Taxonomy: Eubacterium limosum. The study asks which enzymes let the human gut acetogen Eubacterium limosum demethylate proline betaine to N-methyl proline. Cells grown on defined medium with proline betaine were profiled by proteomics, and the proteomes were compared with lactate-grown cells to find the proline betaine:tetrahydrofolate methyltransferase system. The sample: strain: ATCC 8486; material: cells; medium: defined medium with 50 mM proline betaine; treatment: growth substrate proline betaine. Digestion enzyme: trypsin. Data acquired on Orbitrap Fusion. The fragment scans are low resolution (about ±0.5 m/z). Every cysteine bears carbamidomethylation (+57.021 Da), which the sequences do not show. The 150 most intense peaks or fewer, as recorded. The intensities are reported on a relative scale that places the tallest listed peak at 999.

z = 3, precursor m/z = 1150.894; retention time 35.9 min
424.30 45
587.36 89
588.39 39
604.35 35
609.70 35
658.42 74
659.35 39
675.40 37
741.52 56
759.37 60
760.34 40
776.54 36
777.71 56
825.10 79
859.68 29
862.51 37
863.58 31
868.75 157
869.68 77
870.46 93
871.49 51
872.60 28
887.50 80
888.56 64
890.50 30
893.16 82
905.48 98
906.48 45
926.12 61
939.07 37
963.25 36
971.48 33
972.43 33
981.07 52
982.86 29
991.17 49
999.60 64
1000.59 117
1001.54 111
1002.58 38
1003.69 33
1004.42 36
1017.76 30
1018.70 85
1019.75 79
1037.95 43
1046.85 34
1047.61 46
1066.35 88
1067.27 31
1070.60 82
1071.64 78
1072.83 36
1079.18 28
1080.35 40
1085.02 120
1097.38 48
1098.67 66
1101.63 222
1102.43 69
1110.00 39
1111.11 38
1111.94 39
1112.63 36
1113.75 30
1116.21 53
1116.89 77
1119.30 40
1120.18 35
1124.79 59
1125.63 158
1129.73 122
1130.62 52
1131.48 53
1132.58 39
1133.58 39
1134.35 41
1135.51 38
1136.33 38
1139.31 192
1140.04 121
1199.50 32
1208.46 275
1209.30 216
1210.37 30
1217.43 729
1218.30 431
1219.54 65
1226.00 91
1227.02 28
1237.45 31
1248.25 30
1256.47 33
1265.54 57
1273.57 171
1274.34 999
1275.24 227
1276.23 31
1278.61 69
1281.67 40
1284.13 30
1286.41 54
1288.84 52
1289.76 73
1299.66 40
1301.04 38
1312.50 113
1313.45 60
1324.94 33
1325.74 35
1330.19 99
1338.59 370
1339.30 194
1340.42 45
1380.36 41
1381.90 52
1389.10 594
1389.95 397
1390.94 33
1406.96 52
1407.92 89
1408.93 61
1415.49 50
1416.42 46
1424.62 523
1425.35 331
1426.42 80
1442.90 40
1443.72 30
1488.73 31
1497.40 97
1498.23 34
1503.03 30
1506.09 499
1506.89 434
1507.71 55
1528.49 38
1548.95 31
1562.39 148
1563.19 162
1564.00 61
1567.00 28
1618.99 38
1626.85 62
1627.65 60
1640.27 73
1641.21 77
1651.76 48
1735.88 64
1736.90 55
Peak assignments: 1217.43 y10 or y21 2+ | 1389.10 y24 2+ | 1424.62 y25 2+ | 1506.09 y26 2+ | 1338.59 y23 2+ | 1273.57 y22 2+ | 868.75 y15 2+ | 1562.39 y27 2+ | 1000.59 b9-H2O | 905.48 b8 | 587.36 b5-NH3 | 1018.70 b9 | 1070.60 y9 | 1735.88 y15 | 999.60 y8 | 1736.90 y15 iso1 | 906.48 b8 iso1 | 588.39 b5-NH3 iso1 | 862.51 y7 | 675.40 b6 | 776.54 b7 | 604.35 b5
Peptide: QAQIYATEIEPNLEDGNYLAFAHGFNIHFK [probable]
Modifications: none
Formula: C159H228N40O47
Theoretical neutral mass: 3449.6681 Da
From protein: Ketol-acid reductoisomerase (NADP(+)) (ilvC, A0A0U3G7G1)
Organism: Eubacterium limosum